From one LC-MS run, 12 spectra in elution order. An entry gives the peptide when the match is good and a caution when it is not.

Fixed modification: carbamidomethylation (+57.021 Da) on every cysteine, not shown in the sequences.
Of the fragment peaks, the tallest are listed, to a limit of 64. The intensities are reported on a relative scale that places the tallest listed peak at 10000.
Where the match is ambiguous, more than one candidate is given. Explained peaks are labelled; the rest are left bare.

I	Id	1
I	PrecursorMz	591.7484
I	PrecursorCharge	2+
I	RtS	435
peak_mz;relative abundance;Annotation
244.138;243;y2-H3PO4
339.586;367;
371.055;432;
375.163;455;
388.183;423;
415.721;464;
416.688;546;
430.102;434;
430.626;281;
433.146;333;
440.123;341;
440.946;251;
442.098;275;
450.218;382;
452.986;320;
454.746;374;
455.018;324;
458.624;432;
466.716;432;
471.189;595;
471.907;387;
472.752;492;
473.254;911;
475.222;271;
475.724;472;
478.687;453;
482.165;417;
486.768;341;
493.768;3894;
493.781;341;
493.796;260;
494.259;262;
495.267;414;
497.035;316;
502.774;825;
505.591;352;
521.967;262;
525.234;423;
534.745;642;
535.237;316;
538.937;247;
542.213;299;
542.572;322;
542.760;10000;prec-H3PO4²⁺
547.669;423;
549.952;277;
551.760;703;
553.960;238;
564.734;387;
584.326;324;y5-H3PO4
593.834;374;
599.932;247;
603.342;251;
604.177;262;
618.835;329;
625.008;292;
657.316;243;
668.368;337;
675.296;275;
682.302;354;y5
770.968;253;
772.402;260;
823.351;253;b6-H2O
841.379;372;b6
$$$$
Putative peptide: Y(ph)RTPSRS(ph)R [less likely, 30%]; alternatively YRT(ph)PSRS(ph)R [less likely, 10%]
The site of the modification is ambiguous.

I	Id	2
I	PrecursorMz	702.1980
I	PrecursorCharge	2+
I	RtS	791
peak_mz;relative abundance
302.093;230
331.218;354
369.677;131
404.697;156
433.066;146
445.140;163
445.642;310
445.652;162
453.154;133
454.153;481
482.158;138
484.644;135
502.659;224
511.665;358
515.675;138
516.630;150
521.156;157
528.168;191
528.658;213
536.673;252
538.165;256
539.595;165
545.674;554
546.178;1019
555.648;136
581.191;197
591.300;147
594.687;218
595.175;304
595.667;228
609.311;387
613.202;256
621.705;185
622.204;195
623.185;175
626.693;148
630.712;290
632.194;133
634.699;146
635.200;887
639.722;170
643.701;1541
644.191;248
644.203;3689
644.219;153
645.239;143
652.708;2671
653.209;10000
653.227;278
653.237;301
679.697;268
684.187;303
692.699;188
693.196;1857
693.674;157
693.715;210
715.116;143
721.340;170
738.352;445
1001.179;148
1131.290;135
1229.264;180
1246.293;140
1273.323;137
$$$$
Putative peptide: unidentified

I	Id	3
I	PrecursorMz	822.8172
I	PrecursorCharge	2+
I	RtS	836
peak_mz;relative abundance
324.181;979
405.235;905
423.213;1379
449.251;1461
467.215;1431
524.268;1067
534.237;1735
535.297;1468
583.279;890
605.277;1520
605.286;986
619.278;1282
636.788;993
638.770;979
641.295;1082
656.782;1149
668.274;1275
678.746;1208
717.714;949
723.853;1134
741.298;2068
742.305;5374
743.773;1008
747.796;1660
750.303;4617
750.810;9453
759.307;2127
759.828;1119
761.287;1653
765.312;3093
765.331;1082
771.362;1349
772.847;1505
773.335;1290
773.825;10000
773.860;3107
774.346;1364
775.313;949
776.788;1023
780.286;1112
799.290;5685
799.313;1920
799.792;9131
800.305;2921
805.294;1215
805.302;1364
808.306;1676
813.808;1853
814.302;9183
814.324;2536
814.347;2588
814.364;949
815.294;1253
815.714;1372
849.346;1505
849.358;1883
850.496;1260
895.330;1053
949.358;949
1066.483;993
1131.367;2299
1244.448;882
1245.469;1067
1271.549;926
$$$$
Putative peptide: no reliable match

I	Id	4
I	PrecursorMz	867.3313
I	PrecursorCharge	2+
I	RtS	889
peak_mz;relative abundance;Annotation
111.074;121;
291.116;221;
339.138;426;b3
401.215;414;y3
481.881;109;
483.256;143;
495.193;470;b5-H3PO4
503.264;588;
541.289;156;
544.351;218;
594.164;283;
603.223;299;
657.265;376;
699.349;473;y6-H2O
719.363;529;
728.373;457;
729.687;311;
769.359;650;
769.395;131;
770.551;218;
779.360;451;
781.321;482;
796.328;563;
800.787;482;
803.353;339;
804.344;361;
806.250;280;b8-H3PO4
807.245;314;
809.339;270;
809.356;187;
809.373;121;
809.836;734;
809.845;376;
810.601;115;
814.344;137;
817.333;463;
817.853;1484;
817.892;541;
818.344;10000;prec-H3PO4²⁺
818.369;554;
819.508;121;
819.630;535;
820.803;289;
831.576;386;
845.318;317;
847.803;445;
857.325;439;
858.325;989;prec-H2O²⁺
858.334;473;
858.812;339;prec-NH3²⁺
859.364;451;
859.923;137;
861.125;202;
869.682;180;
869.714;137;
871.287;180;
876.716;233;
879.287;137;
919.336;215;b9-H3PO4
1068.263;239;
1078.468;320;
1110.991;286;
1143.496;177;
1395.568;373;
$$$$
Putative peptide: HSNSS(ph)S(ph)GSLTNTPER [less likely, 10%]; alternatively HSNSS(ph)SGS(ph)LTNTPER [less likely, 10%]; alternatively HSNS(ph)SS(ph)GSLTNTPER [less likely, 10%]; alternatively HSNSSSGS(ph)LTNT(ph)PER [less likely, 10%]
The site of the modification is ambiguous.

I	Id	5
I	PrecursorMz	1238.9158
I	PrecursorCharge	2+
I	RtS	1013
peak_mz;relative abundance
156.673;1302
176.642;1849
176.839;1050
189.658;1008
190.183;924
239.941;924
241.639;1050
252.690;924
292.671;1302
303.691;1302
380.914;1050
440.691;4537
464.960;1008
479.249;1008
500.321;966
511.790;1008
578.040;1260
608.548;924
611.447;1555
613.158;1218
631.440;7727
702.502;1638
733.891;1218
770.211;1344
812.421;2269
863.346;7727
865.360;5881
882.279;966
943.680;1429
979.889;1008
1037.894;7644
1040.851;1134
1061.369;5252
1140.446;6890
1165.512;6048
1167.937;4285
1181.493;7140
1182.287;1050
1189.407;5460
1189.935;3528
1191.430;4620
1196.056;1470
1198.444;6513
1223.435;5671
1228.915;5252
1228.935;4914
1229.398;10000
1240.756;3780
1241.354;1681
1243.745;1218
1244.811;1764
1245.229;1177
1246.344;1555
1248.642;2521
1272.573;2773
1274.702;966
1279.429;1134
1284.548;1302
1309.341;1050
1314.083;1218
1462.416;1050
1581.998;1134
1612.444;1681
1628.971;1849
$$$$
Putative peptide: none found

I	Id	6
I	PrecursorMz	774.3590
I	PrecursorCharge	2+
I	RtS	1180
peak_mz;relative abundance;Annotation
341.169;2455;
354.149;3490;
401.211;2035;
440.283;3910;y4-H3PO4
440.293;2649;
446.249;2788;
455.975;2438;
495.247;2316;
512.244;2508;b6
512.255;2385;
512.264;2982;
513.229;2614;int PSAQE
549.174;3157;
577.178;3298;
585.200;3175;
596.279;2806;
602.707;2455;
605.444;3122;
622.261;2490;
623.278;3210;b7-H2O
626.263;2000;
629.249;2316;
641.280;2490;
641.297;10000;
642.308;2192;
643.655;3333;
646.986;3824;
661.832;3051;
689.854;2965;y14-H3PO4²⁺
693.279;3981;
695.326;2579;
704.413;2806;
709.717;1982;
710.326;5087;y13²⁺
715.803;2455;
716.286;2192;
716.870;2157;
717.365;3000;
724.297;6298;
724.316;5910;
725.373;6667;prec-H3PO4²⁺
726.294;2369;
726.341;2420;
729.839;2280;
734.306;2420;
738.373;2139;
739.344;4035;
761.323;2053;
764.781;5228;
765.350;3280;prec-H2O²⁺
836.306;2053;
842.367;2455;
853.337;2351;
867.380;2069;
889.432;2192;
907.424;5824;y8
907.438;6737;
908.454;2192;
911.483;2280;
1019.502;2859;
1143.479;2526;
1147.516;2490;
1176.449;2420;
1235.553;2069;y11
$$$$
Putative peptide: AGPSAQEPGSQT(ph)PLK [more likely than not, 80%]; alternatively AGPSAQEPGS(ph)QTPLK [less likely, 5%]
The site of the modification is ambiguous.

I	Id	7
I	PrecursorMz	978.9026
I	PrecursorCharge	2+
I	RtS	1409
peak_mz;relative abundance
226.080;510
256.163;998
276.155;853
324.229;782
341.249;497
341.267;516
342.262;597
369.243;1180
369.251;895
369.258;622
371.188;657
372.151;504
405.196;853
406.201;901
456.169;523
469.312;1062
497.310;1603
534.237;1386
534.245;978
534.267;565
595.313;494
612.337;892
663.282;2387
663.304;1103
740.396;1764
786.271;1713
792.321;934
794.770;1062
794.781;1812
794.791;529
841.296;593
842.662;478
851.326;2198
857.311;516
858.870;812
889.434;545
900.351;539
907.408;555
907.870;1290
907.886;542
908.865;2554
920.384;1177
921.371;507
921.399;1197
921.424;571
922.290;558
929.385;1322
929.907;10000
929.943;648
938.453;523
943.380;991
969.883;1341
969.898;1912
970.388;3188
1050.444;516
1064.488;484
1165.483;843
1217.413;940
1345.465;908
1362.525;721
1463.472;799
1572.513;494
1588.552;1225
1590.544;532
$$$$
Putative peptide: unassigned

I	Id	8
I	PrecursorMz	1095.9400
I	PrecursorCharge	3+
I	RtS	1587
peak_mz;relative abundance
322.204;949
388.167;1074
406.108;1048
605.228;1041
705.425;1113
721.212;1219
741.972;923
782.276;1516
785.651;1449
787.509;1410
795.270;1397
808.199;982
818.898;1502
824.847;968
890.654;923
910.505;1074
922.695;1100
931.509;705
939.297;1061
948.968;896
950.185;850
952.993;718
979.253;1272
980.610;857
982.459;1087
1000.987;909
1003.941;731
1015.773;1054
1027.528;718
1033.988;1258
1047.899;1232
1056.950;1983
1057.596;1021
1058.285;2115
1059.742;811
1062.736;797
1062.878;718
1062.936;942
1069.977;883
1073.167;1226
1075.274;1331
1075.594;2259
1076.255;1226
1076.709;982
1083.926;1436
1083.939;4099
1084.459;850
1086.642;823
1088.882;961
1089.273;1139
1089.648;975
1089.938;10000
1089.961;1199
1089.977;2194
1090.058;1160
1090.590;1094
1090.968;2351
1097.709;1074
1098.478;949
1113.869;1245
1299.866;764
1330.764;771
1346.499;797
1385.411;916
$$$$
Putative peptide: no reliable match

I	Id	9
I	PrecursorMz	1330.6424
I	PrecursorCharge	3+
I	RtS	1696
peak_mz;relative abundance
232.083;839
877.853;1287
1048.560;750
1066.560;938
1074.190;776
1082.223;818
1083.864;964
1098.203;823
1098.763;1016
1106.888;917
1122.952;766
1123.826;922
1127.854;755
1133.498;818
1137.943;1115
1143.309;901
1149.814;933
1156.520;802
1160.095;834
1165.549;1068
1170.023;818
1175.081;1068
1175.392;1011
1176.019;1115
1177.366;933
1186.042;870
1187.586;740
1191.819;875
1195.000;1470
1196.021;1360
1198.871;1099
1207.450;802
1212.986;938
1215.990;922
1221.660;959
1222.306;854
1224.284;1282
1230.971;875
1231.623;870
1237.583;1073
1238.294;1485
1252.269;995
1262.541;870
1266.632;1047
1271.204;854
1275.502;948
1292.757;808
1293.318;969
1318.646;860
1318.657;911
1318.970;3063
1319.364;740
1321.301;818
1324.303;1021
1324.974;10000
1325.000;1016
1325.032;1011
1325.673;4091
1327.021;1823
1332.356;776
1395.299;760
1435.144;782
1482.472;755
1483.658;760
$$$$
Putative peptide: unassigned

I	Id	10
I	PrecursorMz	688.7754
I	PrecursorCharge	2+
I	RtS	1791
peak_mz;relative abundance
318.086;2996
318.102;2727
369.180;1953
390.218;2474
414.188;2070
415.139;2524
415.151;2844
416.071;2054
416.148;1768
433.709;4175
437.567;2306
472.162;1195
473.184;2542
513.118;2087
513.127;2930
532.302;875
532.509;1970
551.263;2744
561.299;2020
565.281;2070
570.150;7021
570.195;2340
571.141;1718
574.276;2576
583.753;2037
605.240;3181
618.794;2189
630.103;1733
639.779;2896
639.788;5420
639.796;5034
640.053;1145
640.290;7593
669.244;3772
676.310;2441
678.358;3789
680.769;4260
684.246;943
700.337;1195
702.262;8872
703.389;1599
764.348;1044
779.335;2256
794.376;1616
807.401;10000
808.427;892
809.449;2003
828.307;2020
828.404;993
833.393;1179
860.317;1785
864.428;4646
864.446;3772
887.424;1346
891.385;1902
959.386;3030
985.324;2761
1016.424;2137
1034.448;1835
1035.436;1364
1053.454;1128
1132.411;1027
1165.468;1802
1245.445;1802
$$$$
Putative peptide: no reliable match

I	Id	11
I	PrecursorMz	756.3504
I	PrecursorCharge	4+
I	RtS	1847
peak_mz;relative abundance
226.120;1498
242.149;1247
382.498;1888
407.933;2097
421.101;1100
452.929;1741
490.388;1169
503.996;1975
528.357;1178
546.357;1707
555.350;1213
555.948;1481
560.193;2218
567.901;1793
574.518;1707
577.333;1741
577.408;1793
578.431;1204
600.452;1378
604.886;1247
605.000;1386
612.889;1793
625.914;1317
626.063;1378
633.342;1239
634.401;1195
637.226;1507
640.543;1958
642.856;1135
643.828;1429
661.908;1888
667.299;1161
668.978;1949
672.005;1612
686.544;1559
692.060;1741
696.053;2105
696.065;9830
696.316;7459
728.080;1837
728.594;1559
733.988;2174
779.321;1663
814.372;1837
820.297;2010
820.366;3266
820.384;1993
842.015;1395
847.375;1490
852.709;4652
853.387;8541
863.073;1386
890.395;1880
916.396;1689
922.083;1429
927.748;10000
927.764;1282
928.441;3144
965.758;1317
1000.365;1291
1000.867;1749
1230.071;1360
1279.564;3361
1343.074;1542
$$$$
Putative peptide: unknown

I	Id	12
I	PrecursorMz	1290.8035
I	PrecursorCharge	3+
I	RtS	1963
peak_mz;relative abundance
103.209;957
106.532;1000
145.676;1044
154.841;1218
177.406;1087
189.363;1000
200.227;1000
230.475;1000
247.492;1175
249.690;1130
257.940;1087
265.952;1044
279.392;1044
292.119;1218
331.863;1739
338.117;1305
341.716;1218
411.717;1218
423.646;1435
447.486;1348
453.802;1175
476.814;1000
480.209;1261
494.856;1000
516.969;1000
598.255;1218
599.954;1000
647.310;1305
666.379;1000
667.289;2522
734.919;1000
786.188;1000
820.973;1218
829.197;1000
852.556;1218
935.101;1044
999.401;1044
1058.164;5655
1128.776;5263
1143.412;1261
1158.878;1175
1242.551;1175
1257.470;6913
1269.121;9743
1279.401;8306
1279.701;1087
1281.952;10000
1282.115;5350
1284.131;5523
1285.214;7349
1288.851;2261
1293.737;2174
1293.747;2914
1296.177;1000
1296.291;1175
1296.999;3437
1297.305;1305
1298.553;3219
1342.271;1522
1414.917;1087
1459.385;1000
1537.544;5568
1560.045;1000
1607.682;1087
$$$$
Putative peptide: no reliable match

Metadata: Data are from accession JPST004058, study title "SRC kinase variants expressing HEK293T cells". Species sampled: Homo sapiens. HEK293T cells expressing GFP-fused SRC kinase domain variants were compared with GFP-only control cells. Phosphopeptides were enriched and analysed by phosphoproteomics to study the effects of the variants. Experimental condition: strain: HEK293T; material: cell lysate; extract: TiO2 phosphopeptide enrichment; genotype: GFP only (control). Proteins were digested with trypsin.